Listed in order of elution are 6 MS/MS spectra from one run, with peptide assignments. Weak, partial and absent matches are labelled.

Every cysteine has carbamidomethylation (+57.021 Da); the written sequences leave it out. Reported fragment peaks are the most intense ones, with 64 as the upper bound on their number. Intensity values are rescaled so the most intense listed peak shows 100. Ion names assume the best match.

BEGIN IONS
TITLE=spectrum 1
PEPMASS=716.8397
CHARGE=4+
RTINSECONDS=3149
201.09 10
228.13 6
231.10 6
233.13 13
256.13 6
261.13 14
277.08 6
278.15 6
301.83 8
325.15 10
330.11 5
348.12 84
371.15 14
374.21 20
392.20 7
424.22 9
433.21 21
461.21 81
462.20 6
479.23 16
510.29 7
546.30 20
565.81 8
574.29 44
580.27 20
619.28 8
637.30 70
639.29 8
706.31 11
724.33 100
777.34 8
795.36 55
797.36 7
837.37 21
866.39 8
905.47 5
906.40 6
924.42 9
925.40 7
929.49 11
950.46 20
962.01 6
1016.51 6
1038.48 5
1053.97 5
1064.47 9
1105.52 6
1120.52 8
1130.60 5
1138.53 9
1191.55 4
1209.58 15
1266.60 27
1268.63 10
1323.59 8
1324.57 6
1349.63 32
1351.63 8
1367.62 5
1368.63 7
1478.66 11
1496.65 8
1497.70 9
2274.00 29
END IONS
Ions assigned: {"278.15": "y2", "392.20": "y3", "479.23": "y4", "580.27": "y5", "637.30": "y6", "724.33": "y7", "795.36": "y8", "924.42": "y9", "201.09": "b2", "348.12": "b3", "461.21": "b4", "574.29": "b5", "261.13": "y2-NH3", "462.20": "y4-NH3", "619.28": "y6-H2O", "706.31": "y7-H2O", "906.40": "y9-H2O", "1064.47": "y11-H2O", "1324.57": "y14-NH3", "2274.00": "y23-NH3", "330.11": "b3-H2O", "510.29": "b5-CH4SO", "1105.52": "b22-H2O²⁺", "433.21": "a4", "546.30": "a5", "231.10": "internal TE", "256.13": "internal PAS", "277.08": "internal EM[Oxidation]", "371.15": "internal PASD", "374.21": "internal M[Oxidation]II"}
Likeliest peptide: AEM[Oxidation]IIPASDISEHISTAGTEASGTSNMK
Certainty: 90%

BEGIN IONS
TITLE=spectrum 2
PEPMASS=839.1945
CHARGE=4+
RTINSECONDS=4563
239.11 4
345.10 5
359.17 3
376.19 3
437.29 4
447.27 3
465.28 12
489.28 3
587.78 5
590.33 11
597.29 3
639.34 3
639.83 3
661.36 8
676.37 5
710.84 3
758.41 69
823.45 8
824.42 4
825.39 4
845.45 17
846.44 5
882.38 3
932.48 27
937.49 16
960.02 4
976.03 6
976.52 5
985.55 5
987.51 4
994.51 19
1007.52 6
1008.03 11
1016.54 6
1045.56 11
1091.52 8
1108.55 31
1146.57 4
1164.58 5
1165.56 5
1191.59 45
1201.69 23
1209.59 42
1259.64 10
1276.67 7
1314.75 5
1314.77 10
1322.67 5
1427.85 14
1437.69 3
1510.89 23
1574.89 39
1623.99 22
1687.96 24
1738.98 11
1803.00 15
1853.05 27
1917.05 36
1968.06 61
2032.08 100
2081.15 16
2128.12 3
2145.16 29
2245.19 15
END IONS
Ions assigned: no ion series assigned
Likeliest peptide: not identified

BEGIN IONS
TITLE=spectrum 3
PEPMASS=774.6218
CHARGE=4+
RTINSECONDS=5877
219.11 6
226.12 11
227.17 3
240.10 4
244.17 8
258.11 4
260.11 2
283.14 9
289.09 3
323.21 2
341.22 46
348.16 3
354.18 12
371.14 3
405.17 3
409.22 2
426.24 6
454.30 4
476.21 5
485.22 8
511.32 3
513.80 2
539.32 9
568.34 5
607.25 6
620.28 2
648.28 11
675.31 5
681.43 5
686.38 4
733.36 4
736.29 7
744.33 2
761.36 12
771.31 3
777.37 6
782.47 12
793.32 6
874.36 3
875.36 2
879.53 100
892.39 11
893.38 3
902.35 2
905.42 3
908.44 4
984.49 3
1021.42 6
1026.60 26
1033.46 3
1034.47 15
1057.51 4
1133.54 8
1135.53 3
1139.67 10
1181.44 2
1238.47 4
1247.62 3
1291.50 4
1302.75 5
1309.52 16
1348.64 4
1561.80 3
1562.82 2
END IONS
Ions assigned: {"244.17": "y2", "341.22": "y3", "454.30": "y4", "568.34": "y5", "681.43": "y6", "782.47": "y7", "879.53": "y8", "1026.60": "y9", "513.80": "y9²⁺", "1139.67": "y10", "1302.75": "y11", "219.11": "b2", "348.16": "b3", "476.21": "b4", "607.25": "b5", "736.29": "b6", "793.32": "b7", "892.39": "b8", "1021.42": "b9", "1181.44": "b10", "1238.47": "b11", "1309.52": "b12", "323.21": "y3-H2O", "874.36": "b8-H2O", "875.36": "b8-NH3", "1291.50": "b12-H2O", "226.12": "internal PQ", "240.10": "internal EQ-H2O", "258.11": "internal EQ", "260.11": "internal QM", "283.14": "internal PQG", "289.09": "internal CGA", "354.18": "internal GAPQ", "405.17": "internal FEQ", "426.24": "internal PTIN", "485.22": "internal PQGAM", "539.32": "internal PTINL", "648.28": "internal PQGAMY"}
Likeliest peptide: AFEQMEGVECGAPQGAMYLFPTINLPPK
Certainty: 99%

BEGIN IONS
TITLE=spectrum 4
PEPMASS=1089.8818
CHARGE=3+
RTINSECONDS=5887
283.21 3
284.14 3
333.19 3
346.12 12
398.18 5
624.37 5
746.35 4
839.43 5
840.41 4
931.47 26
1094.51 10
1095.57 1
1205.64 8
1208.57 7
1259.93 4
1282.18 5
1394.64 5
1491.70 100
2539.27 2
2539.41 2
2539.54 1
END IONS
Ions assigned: {"333.19": "y2", "931.47": "y8", "1094.51": "y9", "1208.57": "y10", "1394.64": "y11", "1491.70": "y12", "746.35": "y12²⁺", "839.43": "b7", "1205.64": "b11", "284.14": "internal PW", "346.12": "internal CGQ"}
Likeliest peptide: FAYTVKEPLGVCGQIIPWNYPLDMAAWK
Certainty: 90%

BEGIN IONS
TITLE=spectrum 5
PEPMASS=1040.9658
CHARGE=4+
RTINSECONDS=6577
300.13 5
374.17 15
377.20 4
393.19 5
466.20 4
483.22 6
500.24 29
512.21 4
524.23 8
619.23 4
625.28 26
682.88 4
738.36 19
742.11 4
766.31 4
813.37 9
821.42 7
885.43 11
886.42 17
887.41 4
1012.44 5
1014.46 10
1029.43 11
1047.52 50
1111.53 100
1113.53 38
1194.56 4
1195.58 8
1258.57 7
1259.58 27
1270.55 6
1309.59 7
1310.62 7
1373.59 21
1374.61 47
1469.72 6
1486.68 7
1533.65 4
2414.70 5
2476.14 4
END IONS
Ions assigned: {"393.19": "y3", "524.23": "y4", "625.28": "y5", "738.36": "y6", "885.43": "y7", "1014.46": "y8", "1111.53": "y9", "1258.57": "y10", "1373.59": "y11", "1486.68": "y12", "500.24": "b5", "813.37": "b8", "1029.43": "b10", "1047.52": "y9-CH4SO", "483.22": "b5-NH3", "300.13": "internal GQN", "374.17": "internal FPE"}
Likeliest peptide: SLGQNPSESELQDM[Oxidation]INEVDADNNGTIDFPEFLTMM[Oxidation]AR
Certainty: 55%
Next best: SLGQNPSESELQDM[Oxidation]INEVDADNNGTIDFPEFLTM[Oxidation]MAR - 35%
Positional isomers that this scan does not fully resolve.

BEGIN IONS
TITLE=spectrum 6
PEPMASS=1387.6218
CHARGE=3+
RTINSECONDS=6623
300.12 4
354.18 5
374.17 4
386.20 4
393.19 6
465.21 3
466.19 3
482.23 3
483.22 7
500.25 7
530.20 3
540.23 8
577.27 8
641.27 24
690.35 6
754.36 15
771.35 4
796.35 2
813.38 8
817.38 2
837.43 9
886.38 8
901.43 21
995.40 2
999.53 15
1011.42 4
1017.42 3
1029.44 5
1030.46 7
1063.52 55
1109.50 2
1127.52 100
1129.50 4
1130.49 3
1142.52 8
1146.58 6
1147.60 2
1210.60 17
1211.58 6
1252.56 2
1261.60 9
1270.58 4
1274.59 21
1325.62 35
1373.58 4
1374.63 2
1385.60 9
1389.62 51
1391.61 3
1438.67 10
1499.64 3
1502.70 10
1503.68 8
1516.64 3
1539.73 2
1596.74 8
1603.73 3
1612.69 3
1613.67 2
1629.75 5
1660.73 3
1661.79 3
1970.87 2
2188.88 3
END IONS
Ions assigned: {"393.19": "y3", "540.23": "y4", "641.27": "y5", "754.36": "y6", "901.43": "y7", "1030.46": "y8", "1127.52": "y9", "1274.59": "y10", "1389.62": "y11", "1502.70": "y12", "1603.73": "y13", "386.20": "b4", "500.25": "b5", "813.38": "b8", "1029.44": "b10", "1142.52": "b11", "1270.58": "b12", "1385.60": "b13", "1516.64": "b14", "1629.75": "b15", "577.27": "y5-CH4SO", "690.35": "y6-CH4SO", "837.43": "y7-CH4SO", "1063.52": "y9-CH4SO", "1109.50": "y9-H2O", "1210.60": "y10-CH4SO", "1325.62": "y11-CH4SO", "482.23": "b5-H2O", "483.22": "b5-NH3", "796.35": "b8-NH3", "1011.42": "b10-H2O", "1252.56": "b12-H2O", "1499.64": "b14-NH3", "1612.69": "b15-NH3", "374.17": "internal FPE"}
Likeliest peptide: SLGQNPSESELQDMINEVDADNNGTIDFPEFLTM[Oxidation]M[Oxidation]AR
Certainty: 99%

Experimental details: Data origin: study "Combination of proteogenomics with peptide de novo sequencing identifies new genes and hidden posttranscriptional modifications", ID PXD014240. Source species: Sordaria macrospora. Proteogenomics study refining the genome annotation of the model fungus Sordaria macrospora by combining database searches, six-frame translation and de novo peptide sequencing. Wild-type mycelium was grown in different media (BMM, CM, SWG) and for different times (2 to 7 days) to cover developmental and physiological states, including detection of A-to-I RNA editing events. Sample details: strain: R19027 (wild type); genotype: wild type; genome: PRJNA391581; material: mycelium; time: 7 days; medium: BMM liquid medium; method: trypsin digestion, pH 8. The protease used was trypsin.